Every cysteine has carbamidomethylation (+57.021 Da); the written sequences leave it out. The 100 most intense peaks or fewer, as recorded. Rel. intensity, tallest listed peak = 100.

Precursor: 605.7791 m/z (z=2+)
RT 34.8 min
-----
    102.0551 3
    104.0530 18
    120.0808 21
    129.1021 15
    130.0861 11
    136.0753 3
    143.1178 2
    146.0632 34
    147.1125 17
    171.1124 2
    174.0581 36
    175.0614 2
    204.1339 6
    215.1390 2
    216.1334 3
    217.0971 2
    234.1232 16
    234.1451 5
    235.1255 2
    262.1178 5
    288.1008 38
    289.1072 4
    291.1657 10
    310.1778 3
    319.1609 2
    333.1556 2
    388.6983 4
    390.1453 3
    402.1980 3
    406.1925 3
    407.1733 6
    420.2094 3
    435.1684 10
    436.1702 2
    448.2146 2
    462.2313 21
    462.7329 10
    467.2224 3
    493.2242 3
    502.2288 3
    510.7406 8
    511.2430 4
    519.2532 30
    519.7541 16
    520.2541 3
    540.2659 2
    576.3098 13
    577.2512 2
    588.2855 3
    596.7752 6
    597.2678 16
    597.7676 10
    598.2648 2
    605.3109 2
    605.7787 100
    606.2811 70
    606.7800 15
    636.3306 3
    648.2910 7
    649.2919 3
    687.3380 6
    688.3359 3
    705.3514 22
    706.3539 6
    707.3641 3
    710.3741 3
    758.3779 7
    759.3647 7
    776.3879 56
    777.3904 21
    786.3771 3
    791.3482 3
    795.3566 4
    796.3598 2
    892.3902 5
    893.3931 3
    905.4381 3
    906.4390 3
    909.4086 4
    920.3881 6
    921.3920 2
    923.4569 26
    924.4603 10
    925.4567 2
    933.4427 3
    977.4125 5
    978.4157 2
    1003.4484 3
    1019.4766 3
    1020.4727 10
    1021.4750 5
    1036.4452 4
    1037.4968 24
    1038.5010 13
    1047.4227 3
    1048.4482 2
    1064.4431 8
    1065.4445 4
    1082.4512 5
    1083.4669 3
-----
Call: [+42.0106]-MNFAEREGSK
Estimated confidence: very strong, 99%
Mods: acetylation on the N-terminus
Explained intensity: 89%
Species: Homo sapiens
Precursor neutral mass: 1209.544 Da
Residues the ladder does not order: none
Fragment ions:
605.7787: parent^2
606.2811: parent^2 isotope
776.3879: y7
288.1008: b2
174.0581: b1
146.0632: a1
519.2532: y9^2
923.4569: y8
1037.4968: y9
705.3514: y6
777.3904: y7 isotope
120.0808: imm. F
462.2313: y8^2
104.0530: imm. M
147.1125: y1
519.7541: y9^2 isotope
234.1232: internal-NF-28
597.2678: parent-17^2
606.7800: parent^2 2nd isotope
129.1021: y1-18
576.3098: y5
1038.5010: y9 isotope
130.0861: y1-17
924.4603: y8 isotope
462.7329: y8^2 isotope
291.1657: y3
435.1684: b3
1020.4727: y9-17
597.7676: parent-17^2 isotope
510.7406: y9-17^2
1064.4431: b9
758.3779: y7-18
759.3647: y7-17
706.3539: y6 isotope
407.1733: a3
687.3380: y6-18
596.7752: parent-18^2
920.3881: b7
262.1178: internal-NF
1021.4750: y9-17 isotope
977.4125: b8
234.1451: y2
511.2430: y9-17^2 isotope
1065.4445: b9 isotope
388.6983: y7^2
1036.4452: a9
289.1072: b2 isotope
420.2094: y4
402.1980: y4-18
688.3359: y6-18 isotope
1047.4227: b9-17
906.4390: y8-18 isotope
905.4381: y8-18
791.3482: b6
102.0551: imm. E
520.2541: y9^2 2nd isotope
216.1334: y2-18
978.4157: b8 isotope
921.3920: b7 isotope
333.1556: internal-NFA
436.1702: b3 isotope
175.0614: b1 isotope
925.4567: y8 2nd isotope
235.1255: internal-NF-28 isotope
598.2648: parent-17^2 2nd isotope

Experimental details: The sample derives from Homo sapiens. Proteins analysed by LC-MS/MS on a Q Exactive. Sample details: method: Q Exactive, LC-MS/MS. Proteolytic enzyme: trypsin. Fragmentation = HCD.